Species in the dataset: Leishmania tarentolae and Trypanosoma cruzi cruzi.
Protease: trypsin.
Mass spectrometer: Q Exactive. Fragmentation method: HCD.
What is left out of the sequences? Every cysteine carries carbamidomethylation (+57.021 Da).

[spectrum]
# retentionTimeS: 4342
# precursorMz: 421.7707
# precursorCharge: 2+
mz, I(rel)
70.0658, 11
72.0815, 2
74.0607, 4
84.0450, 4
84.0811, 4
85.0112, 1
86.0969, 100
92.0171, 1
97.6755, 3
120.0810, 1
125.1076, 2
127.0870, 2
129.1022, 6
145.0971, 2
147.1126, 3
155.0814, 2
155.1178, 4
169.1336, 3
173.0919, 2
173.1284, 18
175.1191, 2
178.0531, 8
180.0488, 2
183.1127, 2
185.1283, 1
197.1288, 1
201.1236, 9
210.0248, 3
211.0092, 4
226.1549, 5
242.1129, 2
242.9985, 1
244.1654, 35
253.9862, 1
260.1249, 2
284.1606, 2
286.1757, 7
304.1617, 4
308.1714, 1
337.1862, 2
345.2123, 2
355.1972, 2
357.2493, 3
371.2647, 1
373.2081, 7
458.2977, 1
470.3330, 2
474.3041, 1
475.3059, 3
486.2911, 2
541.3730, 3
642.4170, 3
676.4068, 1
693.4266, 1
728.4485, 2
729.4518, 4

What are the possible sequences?
LSTALIPK (99%)

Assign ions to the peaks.
147.1126: y1 | 244.1654: y2 | 357.2493: y3 | 470.3330: y4 | 541.3730: y5 | 642.4170: y6 | 729.4518: y7 | 201.1236: b2 | 373.2081: b4 | 486.2911: b5 | 129.1022: y1-H2O | 226.1549: y2-H2O | 183.1127: b2-H2O | 284.1606: b3-H2O | 355.1972: b4-H2O | 173.1284: a2 | 345.2123: a4 | 458.2977: a5 | 145.0971: int. TA-CO | 155.0814: int. TA-H2O | 173.0919: int. TA | 185.1283: int. AL | 242.1129: int. STA-H2O | 260.1249: int. STA | 286.1757: int. TAL | 70.0658: immonium P | 74.0607: immonium T | 84.0811: immonium K-NH3 | 86.0969: immonium L/I

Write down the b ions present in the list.
b2, b4 and b5.

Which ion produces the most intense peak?
You are looking at immonium L/I at m/z 86.0969, which corresponds to the immonium ion of leucine or isoleucine.

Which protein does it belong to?
Mitochondrial RNA binding complex 1 subunit (LtaPh_1615700, A0A640KEJ1, Leishmania tarentolae), residues 559 to 566.

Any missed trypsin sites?
Zero missed sites.